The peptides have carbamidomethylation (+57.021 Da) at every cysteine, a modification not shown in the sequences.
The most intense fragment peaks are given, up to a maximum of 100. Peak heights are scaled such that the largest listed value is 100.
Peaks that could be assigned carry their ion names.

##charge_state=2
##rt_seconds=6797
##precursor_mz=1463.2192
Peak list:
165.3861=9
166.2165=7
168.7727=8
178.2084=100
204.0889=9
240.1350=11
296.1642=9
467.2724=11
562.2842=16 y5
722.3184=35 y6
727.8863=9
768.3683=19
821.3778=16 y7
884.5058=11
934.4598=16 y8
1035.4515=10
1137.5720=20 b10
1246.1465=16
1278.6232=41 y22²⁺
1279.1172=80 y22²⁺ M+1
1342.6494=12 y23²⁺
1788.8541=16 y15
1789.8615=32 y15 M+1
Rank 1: [Acetyl]-AQKPPACTLQPECVQQLLVCSQEAK
Confidence in the match: 75%
Close rivals: AQK[Acetyl]PPACTLQPECVQQLLVCSQEAK [10%]
The peaks do not settle the modification site.
Observed mass: 2924.424 Da

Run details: Derived from Macaca mulatta. Recorded for this sample: material: depleted plasma; health: cortical injury of primary motor cortex; time: 14 days after injury (before second infusion). The protease used was trypsin. Which instrument and fragmentation? Orbitrap Fusion Lumos and HCD.